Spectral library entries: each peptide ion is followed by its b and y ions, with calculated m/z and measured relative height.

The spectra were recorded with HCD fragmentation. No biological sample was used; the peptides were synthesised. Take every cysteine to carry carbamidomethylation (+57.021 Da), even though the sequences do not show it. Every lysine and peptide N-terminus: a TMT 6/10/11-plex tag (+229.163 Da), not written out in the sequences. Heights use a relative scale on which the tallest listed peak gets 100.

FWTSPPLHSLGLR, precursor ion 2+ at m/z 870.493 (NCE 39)
(175.119,29) y1;
(345.224,8) y3;
(377.239,100) b1;
(458.309,9) y4;
(495.298,6) y9^2;
(563.318,36) b2;
(598.327,14) b8^2;
(641.843,11) b9^2;
(664.366,32) b3;
(682.399,13) y6;
(726.896,6) b11^2;
(751.398,39) b4;
(795.484,6) y7;
(892.536,12) y8;
(989.589,43) y9;
(1058.587,19) b7;
(1076.621,21) y10;
(1177.669,21) y11;
(1363.748,21) y12

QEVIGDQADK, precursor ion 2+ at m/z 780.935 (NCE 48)
(358.229,57) b1;
(376.276,41) y1;
(487.271,100) b2;
(488.269,12) y7^2;
(491.303,7) y2;
(562.340,5) y3;
(586.340,31) b3;
(690.398,5) y4;
(699.424,5) b4;
(756.445,2) b5;
(805.425,2) y5;
(862.447,3) y6;
(871.472,7) b6;
(975.531,1) y7

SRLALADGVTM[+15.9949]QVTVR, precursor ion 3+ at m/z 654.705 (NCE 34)
(175.119,17) y1;
(237.155,4) b2^2;
(274.187,3) y2;
(329.216,3) b4^2;
(375.235,6) y3;
(385.758,5) b5^2;
(421.276,7) b6^2;
(425.726,3) y7^2;
(474.303,6) y4;
(478.790,100) b7^2;
(507.301,18) b8^2;
(556.835,21) b9^2;
(602.362,10) y5;
(607.359,13) b10^2;
(653.345,4) y12^2;
(680.876,4) b11^2;
(688.864,1) y13^2;
(744.906,6) b12^2;
(745.406,5) y14^2;
(749.397,3) y6;
(794.440,2) b13^2;
(841.546,1) b6;
(850.445,6) y7;
(894.498,1) b15^2;
(956.573,2) b7;
(1006.535,6) y9;
(1013.594,3) b8;
(1112.662,2) b9;
(1121.562,1) y10

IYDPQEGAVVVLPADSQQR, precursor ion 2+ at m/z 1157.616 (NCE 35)
(175.119,7) y1;
(303.178,2) y2;
(343.254,26) b1;
(431.236,1) y3;
(506.318,13) b2;
(518.268,48) y4;
(621.345,100) b3;
(633.295,2) y5;
(718.397,1) b4;
(801.385,23) y7;
(846.456,5) b5;
(847.447,2) y16^2;
(914.469,11) y8;
(975.498,7) b6;
(1013.537,8) y9;
(1032.520,4) b7;
(1103.557,9) b8;
(1112.606,9) y10;
(1202.625,9) b9;
(1211.674,5) y11;
(1282.711,3) y12;
(1301.694,8) b10;
(1339.733,14) y13;
(1400.762,7) b11;
(1468.775,5) y14;
(1513.846,5) b12;
(1596.834,1) y15;
(1693.887,52) y16;
(1796.963,1) b15;
(1808.914,2) y17;
(1971.977,3) y18

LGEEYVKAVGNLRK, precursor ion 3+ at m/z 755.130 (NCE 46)
(343.254,43) b1;
(376.276,100) y1;
(400.276,24) b2;
(493.819,5) y7^2;
(529.318,42) b3;
(532.377,6) y2;
(639.379,17) b7^2;
(645.461,4) y3;
(658.361,53) b4;
(672.448,5) y8^2;
(674.897,8) b8^2;
(809.964,8) b11^2;
(816.525,16) y5;
(821.424,29) b5;
(868.035,3) y11^2;
(915.594,10) y6;
(920.493,20) b6;
(961.067,6) y13^2;
(986.631,20) y7;
(1343.889,4) y8